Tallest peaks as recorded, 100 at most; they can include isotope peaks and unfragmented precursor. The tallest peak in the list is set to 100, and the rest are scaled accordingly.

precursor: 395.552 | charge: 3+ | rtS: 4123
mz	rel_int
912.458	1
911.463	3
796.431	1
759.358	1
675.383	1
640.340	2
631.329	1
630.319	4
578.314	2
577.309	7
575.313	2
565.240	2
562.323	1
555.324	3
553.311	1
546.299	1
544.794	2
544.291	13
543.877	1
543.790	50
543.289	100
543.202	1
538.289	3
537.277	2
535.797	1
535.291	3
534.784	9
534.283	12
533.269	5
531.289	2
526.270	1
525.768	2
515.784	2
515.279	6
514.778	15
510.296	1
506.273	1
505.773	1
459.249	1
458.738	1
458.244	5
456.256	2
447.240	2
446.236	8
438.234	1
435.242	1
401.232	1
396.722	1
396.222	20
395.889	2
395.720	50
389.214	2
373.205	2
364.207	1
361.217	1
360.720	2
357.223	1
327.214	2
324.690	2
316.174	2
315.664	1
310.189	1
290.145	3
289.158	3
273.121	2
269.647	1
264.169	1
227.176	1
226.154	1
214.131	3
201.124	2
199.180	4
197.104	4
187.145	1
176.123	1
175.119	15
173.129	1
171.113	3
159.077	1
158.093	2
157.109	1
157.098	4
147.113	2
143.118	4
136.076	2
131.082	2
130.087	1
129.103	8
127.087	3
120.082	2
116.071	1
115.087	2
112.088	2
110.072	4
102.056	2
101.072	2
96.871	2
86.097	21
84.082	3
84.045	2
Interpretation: VGLREPSGVDR 0.99
Explained intensity: 64%
Bond coverage: 9 of 10
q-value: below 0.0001
Precursor neutral mass: 1183.634 Da
What each peak is: 543.289 is y10²⁺, 543.790 is y10²⁺ isotope, 86.097 is imm(L/I), 514.778 is y9²⁺, 175.119 is y1, 544.291 is y10²⁺ 2nd isotope, 534.283 is y10-H2O²⁺, 534.784 is y10-H2O²⁺ isotope, 446.236 is y4, 129.103 is a2, 515.279 is y9²⁺ isotope, 533.269 is y5, 143.118 is int(GL-CO), 630.319 is y6, 157.098 is b2, 171.113 is int(GL), 535.291 is y10-H2O²⁺ 2nd isotope, 555.324 is b5, 290.145 is y2, 456.256 is int(GLRE), 515.784 is y9²⁺ 2nd isotope, 273.121 is y2-NH3, 544.794 is y10²⁺ 3rd isotope, 158.093 is y1-NH3, 112.088 is imm(R-NH3), 447.240 is y4 isotope, 327.214 is int(GLR), 102.056 is imm(E), 84.045 is imm(E-H2O), 389.214 is y3, 176.123 is y1 isotope, 796.431 is b8, 315.664 is y6²⁺, 759.358 is y7, 157.109 is y1-H2O, 535.797 is y10-H2O²⁺ 3rd isotope

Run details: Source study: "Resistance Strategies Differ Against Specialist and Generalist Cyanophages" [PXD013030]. Sample conditions: organism: Synechococcus; treatment: cyanophage infection. Digested with trypsin. Instrument and fragmentation method: Q Exactive, HCD.